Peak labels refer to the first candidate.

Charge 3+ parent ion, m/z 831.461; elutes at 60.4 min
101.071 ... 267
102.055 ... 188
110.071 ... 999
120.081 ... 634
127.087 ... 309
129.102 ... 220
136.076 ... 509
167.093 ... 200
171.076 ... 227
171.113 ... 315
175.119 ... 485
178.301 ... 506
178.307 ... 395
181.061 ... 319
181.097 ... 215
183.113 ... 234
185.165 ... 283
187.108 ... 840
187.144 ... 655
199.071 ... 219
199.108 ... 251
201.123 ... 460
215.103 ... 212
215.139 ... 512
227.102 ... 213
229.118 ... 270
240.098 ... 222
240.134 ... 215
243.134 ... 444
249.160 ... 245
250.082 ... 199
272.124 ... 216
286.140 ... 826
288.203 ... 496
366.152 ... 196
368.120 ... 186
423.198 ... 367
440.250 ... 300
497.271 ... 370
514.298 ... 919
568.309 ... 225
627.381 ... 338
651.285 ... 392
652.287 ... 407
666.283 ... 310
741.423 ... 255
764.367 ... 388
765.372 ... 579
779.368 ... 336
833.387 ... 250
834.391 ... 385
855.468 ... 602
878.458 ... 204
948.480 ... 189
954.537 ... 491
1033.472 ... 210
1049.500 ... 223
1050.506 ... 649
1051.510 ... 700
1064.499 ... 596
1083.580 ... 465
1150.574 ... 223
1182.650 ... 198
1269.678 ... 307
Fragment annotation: 514.30 y4 | 187.14 a2 | 855.47 y7 | 215.14 b2 | 288.20 y2 | 954.54 y8 | 175.12 y1 | 1083.58 y9 | 497.27 y4-NH3 | 627.38 y5 | 1269.68 y11 | 440.25 internal-PTLQ | 101.07 imm Q | 741.42 y6 | 568.31 internal-PTLQQ | 1182.65 y10 | 102.06 imm E
Peptide call: TLPTLQQSLAGLSVEVNNLPELR [near certain, 99%]
Elemental formula: C109H186N30O36
Calculated monoisotopic mass: 2491.3646 Da
Bond coverage: 11 of 22
Protein: Cubilin (O3P69_001286, A0AAW0URK2)
Species: Scylla paramamosain
Neutral mass: 2491.361 Da
Order not fixed by the main ion series: T1-L2, P3-L12, P20-E21

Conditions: Material from Scylla paramamosain was analysed. The sample was digested using trypsin. Run on Orbitrap Fusion Lumos, fragmented with HCD.